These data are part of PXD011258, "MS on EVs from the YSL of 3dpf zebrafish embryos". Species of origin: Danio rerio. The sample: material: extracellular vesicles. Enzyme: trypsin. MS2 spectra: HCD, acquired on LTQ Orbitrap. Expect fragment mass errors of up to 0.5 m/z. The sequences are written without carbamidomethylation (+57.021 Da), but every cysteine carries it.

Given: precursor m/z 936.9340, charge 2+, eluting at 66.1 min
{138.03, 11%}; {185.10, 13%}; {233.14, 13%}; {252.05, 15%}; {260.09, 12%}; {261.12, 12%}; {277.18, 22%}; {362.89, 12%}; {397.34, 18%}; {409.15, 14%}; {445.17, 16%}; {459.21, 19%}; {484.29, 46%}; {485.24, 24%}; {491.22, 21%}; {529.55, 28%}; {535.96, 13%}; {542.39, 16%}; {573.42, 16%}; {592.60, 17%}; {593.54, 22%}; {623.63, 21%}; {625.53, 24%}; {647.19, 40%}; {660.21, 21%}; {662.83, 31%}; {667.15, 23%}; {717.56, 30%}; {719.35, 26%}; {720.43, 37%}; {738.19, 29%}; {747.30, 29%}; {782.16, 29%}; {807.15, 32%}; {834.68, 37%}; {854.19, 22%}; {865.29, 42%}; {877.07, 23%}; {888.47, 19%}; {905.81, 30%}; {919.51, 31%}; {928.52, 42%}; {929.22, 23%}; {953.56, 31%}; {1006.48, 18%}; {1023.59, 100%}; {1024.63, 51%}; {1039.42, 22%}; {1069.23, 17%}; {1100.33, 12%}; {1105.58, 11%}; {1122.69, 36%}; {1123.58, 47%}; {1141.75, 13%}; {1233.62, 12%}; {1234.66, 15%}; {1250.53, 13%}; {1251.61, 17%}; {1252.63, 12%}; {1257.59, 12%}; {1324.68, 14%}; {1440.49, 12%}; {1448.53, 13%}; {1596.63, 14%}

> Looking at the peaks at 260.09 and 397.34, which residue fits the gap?
Here the gap is 137.25, a match for histidine (H) with its residue mass of 137.06.

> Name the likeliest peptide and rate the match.
METNM[Oxidation]QVASFAYSHIK
Match confidence: 85%
Close rivals: M[Oxidation]ETNMQVASFAYSHIK - 10%

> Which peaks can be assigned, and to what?
mz,ion
233.14,a2
260.09,y2
261.12,b2
397.34,y3
459.21,b4-NH3
484.29,y4
647.19,y5
807.15,y14²⁺
865.29,y7
1006.48,y9-NH3
1023.59,y9
1024.63,y9 iso1
1105.58,y10-NH3
1122.69,y10
1233.62,y11-NH3
1250.53,y11
1596.63,b14-NH3

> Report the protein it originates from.
Vitellogenin 2 (vtg2, Q1MTC4), residues 577 to 592.